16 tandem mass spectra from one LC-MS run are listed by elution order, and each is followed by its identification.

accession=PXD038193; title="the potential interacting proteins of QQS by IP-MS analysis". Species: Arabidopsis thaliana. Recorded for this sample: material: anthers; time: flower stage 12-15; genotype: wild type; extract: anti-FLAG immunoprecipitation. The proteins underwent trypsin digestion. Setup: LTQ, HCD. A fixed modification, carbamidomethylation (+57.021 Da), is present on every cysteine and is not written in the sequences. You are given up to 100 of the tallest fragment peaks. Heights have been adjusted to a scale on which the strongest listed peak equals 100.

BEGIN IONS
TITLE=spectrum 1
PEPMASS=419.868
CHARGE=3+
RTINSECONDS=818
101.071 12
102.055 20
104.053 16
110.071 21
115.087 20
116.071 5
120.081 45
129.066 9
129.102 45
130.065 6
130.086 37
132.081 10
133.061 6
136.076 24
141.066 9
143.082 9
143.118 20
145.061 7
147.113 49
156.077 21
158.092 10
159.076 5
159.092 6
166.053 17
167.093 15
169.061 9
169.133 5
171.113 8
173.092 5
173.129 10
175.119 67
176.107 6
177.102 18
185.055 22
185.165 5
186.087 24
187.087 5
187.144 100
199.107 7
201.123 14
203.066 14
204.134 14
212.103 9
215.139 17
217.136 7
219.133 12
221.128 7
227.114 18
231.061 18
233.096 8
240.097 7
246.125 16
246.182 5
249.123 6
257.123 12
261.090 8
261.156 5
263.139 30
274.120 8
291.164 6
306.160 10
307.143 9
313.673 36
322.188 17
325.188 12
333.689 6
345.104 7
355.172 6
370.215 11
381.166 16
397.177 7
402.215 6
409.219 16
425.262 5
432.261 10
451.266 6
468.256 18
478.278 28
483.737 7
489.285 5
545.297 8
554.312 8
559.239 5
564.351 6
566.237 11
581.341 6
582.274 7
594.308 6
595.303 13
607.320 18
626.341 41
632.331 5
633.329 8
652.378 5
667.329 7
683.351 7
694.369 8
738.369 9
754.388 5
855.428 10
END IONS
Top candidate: AAMETAEELHR (90%)
Annotated peaks:
175.119,y1
110.071,Imm-H
115.087,a2
102.055,Imm-E
246.125,a3
104.053,Imm-M
158.092,y1-NH3
855.428,y7
143.082,b2
554.312,y4
274.120,b3
683.351,y5
483.737,y8-H2O^2+
754.388,y6
425.262,y3

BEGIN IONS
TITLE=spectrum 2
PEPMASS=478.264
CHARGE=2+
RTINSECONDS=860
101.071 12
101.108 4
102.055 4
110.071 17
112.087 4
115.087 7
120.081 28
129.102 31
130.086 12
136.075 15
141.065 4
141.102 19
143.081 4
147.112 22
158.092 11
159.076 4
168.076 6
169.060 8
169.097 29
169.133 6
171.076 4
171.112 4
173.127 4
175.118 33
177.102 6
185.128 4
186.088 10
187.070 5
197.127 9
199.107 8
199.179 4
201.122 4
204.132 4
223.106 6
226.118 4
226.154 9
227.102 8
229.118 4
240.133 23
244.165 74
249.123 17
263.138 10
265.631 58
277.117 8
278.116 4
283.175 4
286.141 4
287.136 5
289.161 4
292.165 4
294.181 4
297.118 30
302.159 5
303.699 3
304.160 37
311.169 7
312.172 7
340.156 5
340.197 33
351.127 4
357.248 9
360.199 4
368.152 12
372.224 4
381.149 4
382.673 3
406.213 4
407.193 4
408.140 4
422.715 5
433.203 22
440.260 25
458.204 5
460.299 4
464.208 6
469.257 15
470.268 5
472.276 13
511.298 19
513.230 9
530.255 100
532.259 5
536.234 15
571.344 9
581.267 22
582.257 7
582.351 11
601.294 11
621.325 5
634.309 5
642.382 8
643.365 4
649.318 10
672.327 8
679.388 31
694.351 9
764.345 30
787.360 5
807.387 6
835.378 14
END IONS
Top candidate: QGQAVDIPK (99%)
Annotated peaks:
244.165,y2
129.102,y1-H2O
297.118,b3-NH3
147.112,y1
581.267,b6-H2O
469.257,prec-H2O^2+
472.276,y4
368.152,b4-NH3
101.071,a1
130.086,y1-NH3
158.092,a2
186.088,b2
571.344,y5
226.154,y2-H2O
357.248,y3
694.351,b7-H2O
642.382,y6
169.060,b2-NH3
582.257,b6-NH3
168.076,b2-H2O
286.141,internal-AVD
101.108,Imm-K

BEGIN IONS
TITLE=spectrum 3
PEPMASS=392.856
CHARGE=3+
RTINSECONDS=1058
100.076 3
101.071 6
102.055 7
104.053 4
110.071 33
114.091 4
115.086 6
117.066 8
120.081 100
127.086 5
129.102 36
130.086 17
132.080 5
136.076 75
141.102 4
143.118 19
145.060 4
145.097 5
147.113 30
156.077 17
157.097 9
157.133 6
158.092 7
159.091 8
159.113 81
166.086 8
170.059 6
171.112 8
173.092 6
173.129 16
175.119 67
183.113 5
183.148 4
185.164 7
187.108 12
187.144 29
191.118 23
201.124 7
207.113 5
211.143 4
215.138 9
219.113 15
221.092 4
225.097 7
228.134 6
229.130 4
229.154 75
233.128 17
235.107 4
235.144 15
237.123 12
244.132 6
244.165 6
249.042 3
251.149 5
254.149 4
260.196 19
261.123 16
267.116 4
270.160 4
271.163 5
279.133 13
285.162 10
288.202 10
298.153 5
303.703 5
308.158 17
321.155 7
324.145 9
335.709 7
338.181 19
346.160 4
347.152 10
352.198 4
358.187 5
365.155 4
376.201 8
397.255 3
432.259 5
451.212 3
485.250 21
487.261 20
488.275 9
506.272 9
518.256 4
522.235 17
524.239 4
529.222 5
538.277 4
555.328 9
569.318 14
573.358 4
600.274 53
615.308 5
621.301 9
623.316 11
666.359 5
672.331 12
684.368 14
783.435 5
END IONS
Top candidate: SGLEDHYDLK (98%)
Annotated peaks:
136.076,Imm-Y
129.102,y1-H2O
110.071,Imm-H
147.113,y1
260.196,y2
130.086,y1-NH3
117.066,a2
102.055,Imm-E
145.060,b2

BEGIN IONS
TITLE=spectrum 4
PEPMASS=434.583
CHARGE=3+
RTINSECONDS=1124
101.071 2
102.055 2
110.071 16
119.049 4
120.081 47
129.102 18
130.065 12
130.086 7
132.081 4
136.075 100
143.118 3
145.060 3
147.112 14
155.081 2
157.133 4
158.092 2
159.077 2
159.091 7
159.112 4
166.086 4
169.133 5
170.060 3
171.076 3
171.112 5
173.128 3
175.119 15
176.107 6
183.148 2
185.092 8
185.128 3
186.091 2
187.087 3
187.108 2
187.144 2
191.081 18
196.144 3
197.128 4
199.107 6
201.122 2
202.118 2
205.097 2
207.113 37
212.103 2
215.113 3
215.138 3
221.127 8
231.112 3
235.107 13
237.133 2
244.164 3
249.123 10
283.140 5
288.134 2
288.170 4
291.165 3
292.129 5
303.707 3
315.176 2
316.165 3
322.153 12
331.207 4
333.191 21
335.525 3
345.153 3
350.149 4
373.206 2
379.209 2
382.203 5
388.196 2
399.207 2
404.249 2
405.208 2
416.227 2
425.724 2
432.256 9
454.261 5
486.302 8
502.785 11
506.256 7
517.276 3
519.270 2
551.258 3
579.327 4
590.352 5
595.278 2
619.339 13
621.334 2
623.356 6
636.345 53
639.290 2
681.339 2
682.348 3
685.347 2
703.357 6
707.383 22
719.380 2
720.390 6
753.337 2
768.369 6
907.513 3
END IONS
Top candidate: TPVPGGAVHPLTR (90%)
Annotated peaks:
110.071,Imm-H
175.119,y1
502.785,y10^2+
486.302,y4
623.356,y5
199.107,b2
171.112,a2
454.261,y9^2+
907.513,y9
335.525,y10^3+
158.092,y1-NH3

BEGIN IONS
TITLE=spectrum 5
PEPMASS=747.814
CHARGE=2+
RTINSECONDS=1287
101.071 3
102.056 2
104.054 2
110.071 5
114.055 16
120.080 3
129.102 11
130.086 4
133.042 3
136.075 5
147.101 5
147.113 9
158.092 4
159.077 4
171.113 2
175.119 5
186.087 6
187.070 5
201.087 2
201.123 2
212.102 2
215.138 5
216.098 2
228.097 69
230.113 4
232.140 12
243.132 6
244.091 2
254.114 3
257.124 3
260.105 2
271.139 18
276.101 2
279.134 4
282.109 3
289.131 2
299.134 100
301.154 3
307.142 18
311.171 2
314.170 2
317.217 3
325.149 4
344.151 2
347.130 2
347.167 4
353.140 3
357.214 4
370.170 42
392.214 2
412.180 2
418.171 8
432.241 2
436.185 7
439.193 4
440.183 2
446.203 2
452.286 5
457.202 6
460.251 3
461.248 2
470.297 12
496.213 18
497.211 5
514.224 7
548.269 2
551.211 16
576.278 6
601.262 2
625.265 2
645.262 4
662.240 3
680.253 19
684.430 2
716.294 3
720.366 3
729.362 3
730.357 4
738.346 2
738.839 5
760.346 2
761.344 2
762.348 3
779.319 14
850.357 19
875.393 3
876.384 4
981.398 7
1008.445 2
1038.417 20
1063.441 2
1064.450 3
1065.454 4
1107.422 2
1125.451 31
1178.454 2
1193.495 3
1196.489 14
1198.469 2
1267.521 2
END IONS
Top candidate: (ac)-ANAASGMAVEDECK (99%)
Annotated peaks:
299.134,b3
228.097,b2
370.170,b4
1125.451,y10
1038.417,y9
680.253,y5
850.357,y7
271.139,a3
496.213,b6-H2O
307.142,y2
551.211,y4
114.055,b1
779.319,y6
1196.489,y11
129.102,y1-H2O
147.113,y1
418.171,y3-H2O
981.398,y8
514.224,b6
436.185,y3
186.087,internal-NA
457.202,b5
158.092,internal-NA-CO
645.262,b7
439.193,b5-H2O
159.077,internal-AS
230.113,internal-AAS
130.086,y1-NH3
133.042,Imm-C(cam)
662.240,y5-H2O
282.109,b3-NH3
353.140,b4-NH3
257.124,internal-NAA
716.294,b8
171.113,internal-AV
1267.521,y12
625.265,y12-H2O^2+
289.131,y2-H2O
102.056,Imm-E
216.098,internal-ASG
212.102,internal-AAS-H2O
104.054,Imm-M
276.101,internal-SGM
260.105,internal-GMA

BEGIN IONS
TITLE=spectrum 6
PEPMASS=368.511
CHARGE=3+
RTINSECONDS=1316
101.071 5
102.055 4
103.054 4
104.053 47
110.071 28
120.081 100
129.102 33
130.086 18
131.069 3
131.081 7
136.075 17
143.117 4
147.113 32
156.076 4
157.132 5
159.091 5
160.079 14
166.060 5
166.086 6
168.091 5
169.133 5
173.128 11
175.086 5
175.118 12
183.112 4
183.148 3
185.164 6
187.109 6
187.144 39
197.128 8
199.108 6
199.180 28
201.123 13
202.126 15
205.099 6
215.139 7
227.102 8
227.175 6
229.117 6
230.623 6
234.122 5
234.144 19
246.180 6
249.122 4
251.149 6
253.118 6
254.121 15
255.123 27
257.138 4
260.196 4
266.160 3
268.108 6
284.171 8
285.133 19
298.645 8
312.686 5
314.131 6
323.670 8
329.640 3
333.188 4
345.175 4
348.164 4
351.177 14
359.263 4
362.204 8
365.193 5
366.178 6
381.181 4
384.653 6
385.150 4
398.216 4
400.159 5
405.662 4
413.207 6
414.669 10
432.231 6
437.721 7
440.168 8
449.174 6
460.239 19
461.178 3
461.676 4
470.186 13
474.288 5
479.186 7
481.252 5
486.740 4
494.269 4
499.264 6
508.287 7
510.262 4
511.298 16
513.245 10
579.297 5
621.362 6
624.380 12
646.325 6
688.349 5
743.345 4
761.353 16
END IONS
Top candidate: MFHLDPESK (99%)
Annotated peaks:
120.081,Imm-F
104.053,Imm-M
129.102,y1-H2O
147.113,y1
110.071,Imm-H
460.239,y4
234.144,y2
130.086,y1-NH3
513.245,internal-FHLD
230.623,y4^2+
366.178,internal-HLD
314.131,internal-PES
413.207,y7^2+
688.349,y6
345.175,y3-H2O
398.216,internal-FHL
102.055,Imm-E
486.740,y8^2+

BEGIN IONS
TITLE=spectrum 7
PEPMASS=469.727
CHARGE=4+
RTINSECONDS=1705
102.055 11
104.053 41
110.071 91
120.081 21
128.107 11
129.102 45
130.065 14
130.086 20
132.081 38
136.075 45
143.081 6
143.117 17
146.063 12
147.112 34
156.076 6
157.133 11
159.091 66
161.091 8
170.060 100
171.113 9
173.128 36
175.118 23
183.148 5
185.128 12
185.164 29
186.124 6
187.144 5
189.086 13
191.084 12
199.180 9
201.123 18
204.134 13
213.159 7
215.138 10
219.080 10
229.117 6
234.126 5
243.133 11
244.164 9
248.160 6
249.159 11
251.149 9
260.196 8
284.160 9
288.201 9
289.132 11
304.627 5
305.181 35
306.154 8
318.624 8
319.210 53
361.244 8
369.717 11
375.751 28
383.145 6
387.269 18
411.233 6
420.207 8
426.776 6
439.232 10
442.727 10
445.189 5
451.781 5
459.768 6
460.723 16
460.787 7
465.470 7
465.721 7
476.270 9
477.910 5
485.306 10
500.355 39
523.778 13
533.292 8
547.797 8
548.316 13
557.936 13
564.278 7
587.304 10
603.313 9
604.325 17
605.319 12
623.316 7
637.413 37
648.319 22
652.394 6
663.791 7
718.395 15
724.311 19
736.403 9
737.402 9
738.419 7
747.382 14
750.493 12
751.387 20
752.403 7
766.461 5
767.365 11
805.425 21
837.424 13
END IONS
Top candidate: WEEAHEPLHVDIDTGK (99%)
Annotated peaks:
110.071,Imm-H
159.091,Imm-W
129.102,y1-H2O
305.181,y3
147.112,y1
648.319,y6
130.086,y1-NH3
747.382,y7
204.134,y2
102.055,Imm-E
442.727,y8^2+
603.313,y11-H2O^2+
533.292,y5
420.207,y4
547.797,y10^2+
465.470,prec-NH3^4+
465.721,prec-NH3^4+ isotope
186.124,y2-H2O
445.189,internal-DIDT
477.910,y13^3+

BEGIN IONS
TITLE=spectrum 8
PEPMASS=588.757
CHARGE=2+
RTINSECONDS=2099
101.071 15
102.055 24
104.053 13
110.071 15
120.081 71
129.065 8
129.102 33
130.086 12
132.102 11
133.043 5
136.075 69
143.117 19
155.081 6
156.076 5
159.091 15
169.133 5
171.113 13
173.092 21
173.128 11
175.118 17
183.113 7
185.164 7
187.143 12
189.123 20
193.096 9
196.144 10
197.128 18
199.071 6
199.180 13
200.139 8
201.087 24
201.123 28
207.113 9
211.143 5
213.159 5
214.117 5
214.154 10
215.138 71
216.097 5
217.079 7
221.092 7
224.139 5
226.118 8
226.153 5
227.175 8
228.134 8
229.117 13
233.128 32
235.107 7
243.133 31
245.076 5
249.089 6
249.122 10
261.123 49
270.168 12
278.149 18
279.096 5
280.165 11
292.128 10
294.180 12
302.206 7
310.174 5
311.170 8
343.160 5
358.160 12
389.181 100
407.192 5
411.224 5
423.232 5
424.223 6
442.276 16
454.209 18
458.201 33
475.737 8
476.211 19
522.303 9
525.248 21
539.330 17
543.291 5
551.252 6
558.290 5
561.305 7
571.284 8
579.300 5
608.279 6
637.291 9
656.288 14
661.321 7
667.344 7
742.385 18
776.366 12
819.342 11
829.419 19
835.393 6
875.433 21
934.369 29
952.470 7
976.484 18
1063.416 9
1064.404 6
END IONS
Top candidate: LEDYMACFK (99%)
Annotated peaks:
215.138,a2
120.081,Imm-F
136.075,Imm-Y
129.102,y1-H2O
243.133,b2
934.369,y7
102.055,Imm-E
525.248,y4
454.209,y3
656.288,y5
104.053,Imm-M
130.086,y1-NH3
358.160,b3
294.180,y2
819.342,y6
1063.416,y8
133.043,Imm-C(cam)
Probable second peptide in the scan: AEFSGYVFTR, 2+, precursor 588.79. Ions: y1 175.118, b2 201.087, y3 423.232, y4 522.303, y6 742.385, y7 829.419, y8 976.484

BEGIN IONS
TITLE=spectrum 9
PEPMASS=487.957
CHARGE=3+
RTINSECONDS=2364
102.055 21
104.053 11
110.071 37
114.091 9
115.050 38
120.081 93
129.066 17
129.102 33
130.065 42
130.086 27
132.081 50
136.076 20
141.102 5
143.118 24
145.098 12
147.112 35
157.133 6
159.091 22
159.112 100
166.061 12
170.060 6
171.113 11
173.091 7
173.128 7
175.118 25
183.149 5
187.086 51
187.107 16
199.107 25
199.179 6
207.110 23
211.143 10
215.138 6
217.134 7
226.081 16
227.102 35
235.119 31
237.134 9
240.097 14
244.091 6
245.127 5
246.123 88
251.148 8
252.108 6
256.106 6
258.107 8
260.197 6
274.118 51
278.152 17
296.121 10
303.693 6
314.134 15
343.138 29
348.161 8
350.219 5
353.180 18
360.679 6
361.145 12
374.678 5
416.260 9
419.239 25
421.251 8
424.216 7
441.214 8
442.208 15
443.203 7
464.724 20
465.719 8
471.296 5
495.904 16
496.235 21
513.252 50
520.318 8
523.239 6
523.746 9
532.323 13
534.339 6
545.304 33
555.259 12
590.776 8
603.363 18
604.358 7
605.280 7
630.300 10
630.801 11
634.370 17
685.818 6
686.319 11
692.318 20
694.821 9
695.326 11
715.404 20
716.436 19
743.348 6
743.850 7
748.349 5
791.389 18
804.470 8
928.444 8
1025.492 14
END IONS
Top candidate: IHVAVGGLGIEQIR (90%)
Annotated peaks:
110.071,Imm-H
545.304,y4
175.118,y1
102.055,Imm-E
715.404,y6
634.370,b7
416.260,y3
251.148,b2
421.251,b4
804.470,b9
520.318,b5
350.219,b3
Probable second peptide in the scan: SWSVPESFPHVHNYMK, 4+, precursor 486.98. Ions: y1 147.112, b2 274.118, y2 278.152, y3 441.214, y4 555.259, y5 692.318, y6 791.389, y7 928.444, y8 1025.492

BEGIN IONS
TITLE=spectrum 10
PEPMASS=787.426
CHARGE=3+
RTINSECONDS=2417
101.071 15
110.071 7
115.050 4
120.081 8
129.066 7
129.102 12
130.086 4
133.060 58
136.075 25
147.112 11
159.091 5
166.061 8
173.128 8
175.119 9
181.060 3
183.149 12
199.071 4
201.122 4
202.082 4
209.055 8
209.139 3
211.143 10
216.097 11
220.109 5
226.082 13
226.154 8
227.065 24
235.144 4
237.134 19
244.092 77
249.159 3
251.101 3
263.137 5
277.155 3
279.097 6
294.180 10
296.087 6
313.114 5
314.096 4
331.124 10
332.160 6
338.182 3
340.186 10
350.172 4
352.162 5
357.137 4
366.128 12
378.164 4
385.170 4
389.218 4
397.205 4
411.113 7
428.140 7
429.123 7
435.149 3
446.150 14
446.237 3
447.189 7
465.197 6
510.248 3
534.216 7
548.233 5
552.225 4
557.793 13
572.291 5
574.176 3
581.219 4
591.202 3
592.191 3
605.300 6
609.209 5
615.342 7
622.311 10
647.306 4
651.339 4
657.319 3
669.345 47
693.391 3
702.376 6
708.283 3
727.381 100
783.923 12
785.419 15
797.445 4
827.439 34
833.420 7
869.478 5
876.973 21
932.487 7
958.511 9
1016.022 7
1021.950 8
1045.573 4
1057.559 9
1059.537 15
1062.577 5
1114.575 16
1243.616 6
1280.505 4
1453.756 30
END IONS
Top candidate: VHDASIPKPEQLIVMSPSGVQK (90%)
Annotated peaks:
237.134,b2
101.071,Imm-Q
129.102,y1-H2O
147.112,y1
833.420,y8
615.342,y6
110.071,Imm-H
932.487,y9
702.376,y7
605.300,b6-H2O
352.162,b3
869.478,y16^2+
1062.577,y20^2+
130.086,y1-NH3
1045.573,y10
209.139,a2
Probable second peptide in the scan: DQSDYVSIPIEGPYKPPHYR, 3+, precursor 787.72. Ions: y1 175.119, b2 244.092, b3 331.124, y2 338.182, b4 446.150, y4 572.291, y5 669.345, b6 708.283, y6 797.445, y8 1057.559, y9 1114.575, y10 1243.616, y12 1453.756

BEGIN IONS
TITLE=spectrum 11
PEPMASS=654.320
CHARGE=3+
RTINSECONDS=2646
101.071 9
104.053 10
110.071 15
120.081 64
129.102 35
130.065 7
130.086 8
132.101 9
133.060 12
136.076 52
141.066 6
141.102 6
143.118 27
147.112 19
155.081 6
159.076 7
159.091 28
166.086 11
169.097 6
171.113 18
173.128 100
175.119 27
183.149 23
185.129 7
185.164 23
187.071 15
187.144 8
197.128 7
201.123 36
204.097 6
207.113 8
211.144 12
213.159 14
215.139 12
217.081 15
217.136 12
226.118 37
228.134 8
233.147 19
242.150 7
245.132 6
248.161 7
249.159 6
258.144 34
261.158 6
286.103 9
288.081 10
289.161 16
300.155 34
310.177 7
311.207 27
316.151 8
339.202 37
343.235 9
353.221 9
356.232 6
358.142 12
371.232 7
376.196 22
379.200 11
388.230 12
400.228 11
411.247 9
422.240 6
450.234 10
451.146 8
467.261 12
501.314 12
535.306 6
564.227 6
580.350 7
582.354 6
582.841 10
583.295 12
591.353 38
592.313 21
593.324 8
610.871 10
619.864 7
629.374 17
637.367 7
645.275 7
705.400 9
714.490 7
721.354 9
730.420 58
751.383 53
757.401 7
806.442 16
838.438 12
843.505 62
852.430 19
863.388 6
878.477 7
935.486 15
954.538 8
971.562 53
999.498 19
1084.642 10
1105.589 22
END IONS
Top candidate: ADLVDGDYLFTPAGDVHR (90%)
Annotated peaks:
120.081,Imm-F
751.383,y7
136.076,Imm-Y
226.118,internal-PAG
300.155,b3
175.119,y1
376.196,y7^2+
852.430,y8
999.498,y9
110.071,Imm-H
187.071,b2
583.295,y5
288.081,internal-DGD
411.247,y3
451.146,internal-DGDY
159.076,a2

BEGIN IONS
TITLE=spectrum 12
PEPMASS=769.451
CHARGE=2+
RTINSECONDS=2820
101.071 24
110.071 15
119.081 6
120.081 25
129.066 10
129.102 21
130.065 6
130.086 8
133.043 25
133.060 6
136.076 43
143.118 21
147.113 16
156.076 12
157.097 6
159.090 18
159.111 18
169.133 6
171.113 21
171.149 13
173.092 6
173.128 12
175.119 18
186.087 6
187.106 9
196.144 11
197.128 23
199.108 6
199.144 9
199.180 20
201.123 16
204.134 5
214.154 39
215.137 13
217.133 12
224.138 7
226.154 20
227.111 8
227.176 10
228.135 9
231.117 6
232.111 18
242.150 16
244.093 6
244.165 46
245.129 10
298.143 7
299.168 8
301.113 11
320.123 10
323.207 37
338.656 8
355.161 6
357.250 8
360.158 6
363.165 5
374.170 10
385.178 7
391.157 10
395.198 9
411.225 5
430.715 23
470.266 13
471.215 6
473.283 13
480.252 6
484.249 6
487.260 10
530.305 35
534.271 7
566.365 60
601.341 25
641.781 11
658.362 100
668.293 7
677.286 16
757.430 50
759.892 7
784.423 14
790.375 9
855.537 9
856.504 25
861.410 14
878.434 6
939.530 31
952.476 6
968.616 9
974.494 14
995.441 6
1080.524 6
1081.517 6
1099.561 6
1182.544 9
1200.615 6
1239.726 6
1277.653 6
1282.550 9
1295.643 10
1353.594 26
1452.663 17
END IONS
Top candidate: AVQGDVLTAVQVIPK (90%)
Annotated peaks:
244.165,y2
101.071,Imm-Q
129.102,y1-H2O
171.113,b2
143.118,a2
226.154,y2-H2O
147.113,y1
784.423,b8
968.616,y9
855.537,y8
357.250,y3
299.168,b3
130.086,y1-NH3
471.215,b5
1239.726,y12
Probable second peptide in the scan: SSYTIVDHTYDAVVVGAGGAGLR, 3+, precursor 770.06. Ions: y1 175.119, y5 473.283, y6 530.305, y7 601.341, y8 658.362, y9 757.430, y10 856.504, b11 1282.550, b12 1353.594, b13 1452.663

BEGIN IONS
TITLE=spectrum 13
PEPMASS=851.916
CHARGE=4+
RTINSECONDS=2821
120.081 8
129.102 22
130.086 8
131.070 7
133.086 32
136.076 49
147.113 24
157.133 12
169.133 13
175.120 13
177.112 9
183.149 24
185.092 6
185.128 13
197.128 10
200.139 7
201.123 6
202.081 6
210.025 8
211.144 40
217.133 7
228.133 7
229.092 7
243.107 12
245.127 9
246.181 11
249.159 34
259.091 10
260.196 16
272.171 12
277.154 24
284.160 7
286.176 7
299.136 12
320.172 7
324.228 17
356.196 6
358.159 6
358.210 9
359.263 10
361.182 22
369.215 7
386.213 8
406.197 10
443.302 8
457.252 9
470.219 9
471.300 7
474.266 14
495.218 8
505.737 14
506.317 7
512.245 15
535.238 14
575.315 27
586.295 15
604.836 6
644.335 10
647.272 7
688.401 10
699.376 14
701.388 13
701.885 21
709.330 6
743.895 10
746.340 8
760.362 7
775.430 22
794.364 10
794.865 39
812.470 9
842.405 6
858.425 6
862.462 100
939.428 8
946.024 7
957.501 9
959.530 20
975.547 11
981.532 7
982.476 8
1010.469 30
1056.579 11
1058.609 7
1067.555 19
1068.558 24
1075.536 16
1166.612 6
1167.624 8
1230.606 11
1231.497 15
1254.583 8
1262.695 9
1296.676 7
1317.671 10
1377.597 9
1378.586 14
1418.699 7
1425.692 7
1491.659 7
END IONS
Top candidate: YRPSSAYNAPFYTTNGGAPVSNNISSLTIGER (90%)
Annotated peaks:
862.462,y8
136.076,Imm-Y
1010.469,b9
575.315,y5
361.182,y3
775.430,y7
512.245,internal-PVSNN
474.266,y4
505.737,b9^2+
175.120,y1
975.547,y9
743.895,y14^2+
688.401,y6
470.219,b8^2+
1254.583,b11
982.476,a9
939.428,b8
120.081,Imm-F
229.092,internal-NGG
320.172,b2
284.160,internal-PVS
709.330,b12^2+

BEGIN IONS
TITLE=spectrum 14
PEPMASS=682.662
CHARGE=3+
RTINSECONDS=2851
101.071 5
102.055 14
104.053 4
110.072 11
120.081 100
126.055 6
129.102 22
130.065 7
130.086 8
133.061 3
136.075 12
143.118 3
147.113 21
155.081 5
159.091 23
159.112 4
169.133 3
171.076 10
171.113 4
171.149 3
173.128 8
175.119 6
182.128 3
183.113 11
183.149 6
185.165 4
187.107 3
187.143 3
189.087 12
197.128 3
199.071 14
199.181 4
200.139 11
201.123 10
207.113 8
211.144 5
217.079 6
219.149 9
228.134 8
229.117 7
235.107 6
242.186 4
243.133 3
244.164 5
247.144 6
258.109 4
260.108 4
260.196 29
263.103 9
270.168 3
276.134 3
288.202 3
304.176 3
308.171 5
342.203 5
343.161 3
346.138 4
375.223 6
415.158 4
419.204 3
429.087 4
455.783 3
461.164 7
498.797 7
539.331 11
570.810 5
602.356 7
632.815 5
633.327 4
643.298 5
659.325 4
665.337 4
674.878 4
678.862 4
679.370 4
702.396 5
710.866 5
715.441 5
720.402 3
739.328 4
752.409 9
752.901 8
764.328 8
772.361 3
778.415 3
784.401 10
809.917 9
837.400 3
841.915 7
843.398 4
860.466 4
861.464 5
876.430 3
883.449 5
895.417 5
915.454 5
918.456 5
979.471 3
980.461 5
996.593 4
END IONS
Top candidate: ESFDFRPGM(ox)M(ox)TINLDLK (98%)
Annotated peaks:
120.081,Imm-F
260.196,y2
129.102,y1-H2O
147.113,y1
102.055,a1
199.071,b2-H2O
189.087,a2
784.401,y13^2+
809.917,y14-CH4SO^2+
764.328,b6-H2O
130.086,y1-NH3
841.915,y14^2+
461.164,b4-H2O
602.356,y5
217.079,b2
375.223,y3
883.449,y15-CH4SO^2+
715.441,y6
710.866,y12^2+
342.203,internal-LDL
632.815,y11^2+
915.454,y15^2+
346.138,b3-H2O
242.186,y2-H2O
104.053,Imm-M
343.161,internal-NLD
419.204,internal-DFR

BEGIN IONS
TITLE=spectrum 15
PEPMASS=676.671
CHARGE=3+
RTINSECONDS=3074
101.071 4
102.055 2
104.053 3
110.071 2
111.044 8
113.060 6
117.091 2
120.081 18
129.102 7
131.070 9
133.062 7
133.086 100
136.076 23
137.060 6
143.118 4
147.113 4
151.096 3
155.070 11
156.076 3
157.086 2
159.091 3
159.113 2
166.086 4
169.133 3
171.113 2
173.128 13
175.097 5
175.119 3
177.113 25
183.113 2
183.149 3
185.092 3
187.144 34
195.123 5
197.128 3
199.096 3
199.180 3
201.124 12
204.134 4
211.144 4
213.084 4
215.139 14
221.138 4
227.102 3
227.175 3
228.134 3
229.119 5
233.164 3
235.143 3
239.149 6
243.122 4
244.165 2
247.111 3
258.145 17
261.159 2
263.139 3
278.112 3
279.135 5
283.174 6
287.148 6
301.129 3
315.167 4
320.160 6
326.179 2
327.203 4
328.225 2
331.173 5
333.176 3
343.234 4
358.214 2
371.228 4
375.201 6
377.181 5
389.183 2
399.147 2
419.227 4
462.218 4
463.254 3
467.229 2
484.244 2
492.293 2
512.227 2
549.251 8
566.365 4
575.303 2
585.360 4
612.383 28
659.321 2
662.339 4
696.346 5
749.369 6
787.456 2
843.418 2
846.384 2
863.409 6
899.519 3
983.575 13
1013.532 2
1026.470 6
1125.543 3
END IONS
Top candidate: TISTQGMLAVYNSLSEEGK (99%)
Annotated peaks:
187.144,a2
136.076,Imm-Y
215.139,b2
549.251,y5
129.102,y1-H2O
1026.470,y9
863.409,y8
749.369,y7
377.181,internal-VYN
204.134,y2
101.071,Imm-Q
315.167,y3-H2O
662.339,y6
462.218,y4
147.113,y1
197.128,b2-H2O
104.053,Imm-M
333.176,y3
1125.543,y10
102.055,Imm-E
846.384,y8-NH3

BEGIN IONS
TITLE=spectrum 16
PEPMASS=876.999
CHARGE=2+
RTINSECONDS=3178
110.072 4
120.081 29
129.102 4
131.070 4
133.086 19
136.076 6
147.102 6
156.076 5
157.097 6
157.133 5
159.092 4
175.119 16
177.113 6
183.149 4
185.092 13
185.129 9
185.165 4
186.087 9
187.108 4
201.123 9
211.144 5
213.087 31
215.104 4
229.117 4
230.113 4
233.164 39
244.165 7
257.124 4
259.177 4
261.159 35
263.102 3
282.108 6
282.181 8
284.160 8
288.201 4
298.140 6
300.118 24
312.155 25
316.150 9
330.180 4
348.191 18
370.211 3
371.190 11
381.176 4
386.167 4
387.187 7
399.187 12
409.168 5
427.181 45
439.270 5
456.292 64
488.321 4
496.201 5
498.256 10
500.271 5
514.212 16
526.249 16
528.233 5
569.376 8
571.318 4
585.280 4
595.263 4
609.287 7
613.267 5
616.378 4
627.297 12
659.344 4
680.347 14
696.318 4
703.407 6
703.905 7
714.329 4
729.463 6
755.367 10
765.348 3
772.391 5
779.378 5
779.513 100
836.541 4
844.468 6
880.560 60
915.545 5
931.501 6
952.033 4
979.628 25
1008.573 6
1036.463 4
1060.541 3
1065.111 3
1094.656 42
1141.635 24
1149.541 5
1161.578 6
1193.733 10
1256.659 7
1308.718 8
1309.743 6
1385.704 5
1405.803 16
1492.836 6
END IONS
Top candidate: FLSPDVDVTPIIPALR (99%)
Annotated peaks:
779.513,y7
456.292,y4
880.560,y8
427.181,internal-PDVD
1094.656,y10
233.164,a2
261.159,b2
213.087,internal-PD
120.081,Imm-F
979.628,y9
312.155,internal-PDV
300.118,internal-SPD
348.191,b3
175.119,y1
1405.803,y13
526.249,internal-PDVDV
185.092,internal-SP
627.297,internal-PDVDVT
399.187,internal-SPDV
1193.733,y11
201.123,internal-LS
185.129,internal-AL
316.150,internal-DVT
282.181,internal-IPA
569.376,y5
703.905,y13^2+ isotope
703.407,y13^2+
282.108,internal-SPD-H2O
1492.836,y14
298.140,internal-DVT-H2O
157.097,internal-SP-CO
157.133,internal-AL-CO
211.144,internal-PI
439.270,y4-NH3
183.149,internal-PI-CO
288.201,y2
187.108,internal-DV-CO
659.344,b6
330.180,b3-H2O
215.104,internal-DV